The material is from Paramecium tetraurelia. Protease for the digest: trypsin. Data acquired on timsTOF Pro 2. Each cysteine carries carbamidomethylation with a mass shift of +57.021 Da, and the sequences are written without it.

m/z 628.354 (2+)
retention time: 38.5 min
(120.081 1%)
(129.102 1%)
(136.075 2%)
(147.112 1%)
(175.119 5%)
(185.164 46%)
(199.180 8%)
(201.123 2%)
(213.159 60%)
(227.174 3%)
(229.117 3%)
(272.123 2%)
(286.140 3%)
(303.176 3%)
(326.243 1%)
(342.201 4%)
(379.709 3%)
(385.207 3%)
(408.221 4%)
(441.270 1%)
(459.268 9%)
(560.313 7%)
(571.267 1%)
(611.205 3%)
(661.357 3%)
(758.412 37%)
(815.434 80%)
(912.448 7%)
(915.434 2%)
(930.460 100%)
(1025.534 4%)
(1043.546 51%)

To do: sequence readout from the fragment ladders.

The precursor sits at m/z 628.354 with charge 2+, so the neutral mass is 1254.693 Da.

y ladder, starting at 19.018 for water plus a proton, read from the C-terminus:
y1 175.119: +156.101 = R
y2 303.176: +128.057 = Q
y ion 459.268: +156.092 = a gap consistent with R, or G + V
y ion 560.313: +101.045 = T
y ion 661.357: +101.044 = T
y ion 758.412: +97.055 = P
y ion 815.434: +57.022 = G
y ion 930.460: +115.026 = D
y ion 1043.546: +113.086 = L/I
MH+ minus the last y ion: 212.15 = a gap consistent with L/I + V

Reading the b ions from the N-terminus, with a proton (1.007) as the start:
b2 213.159: +212.152 = a gap consistent with L/I + V
b3 326.243: +113.084 = L/I
b4 441.270: +115.027 = D

These steps get as far as (212.152 Da)LDGPTT(156.092 Da)QR, leaving the gaps open. Each L may be isoleucine.

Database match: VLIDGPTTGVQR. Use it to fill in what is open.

VL weighs 212.152, for the gap of 212.152.
GV weighs 156.090, for the gap of 156.092.
Peptide mass: 1254.693 Da (calculated).

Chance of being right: 0.99
Ion assignments:
| m/z | ion |
|---|---|
| 175.119 | y1 |
| 303.176 | y2 |
| 459.268 | y4 |
| 560.313 | y5 |
| 661.357 | y6 |
| 758.412 | y7 |
| 379.709 | y7^2 |
| 815.434 | y8 |
| 408.221 | y8^2 |
| 930.460 | y9 |
| 1043.546 | y10 |
| 213.159 | b2 |
| 326.243 | b3 |
| 441.270 | b4 |
| 912.448 | y9-18 |
| 1025.534 | y10-18 |
| 185.164 | a2 |
| 199.180 | LI-28 internal |
| 201.123 | ID-28 internal |
| 227.174 | LI internal |
| 229.117 | ID internal |
| 286.140 | IDG internal |
| 342.201 | LID internal |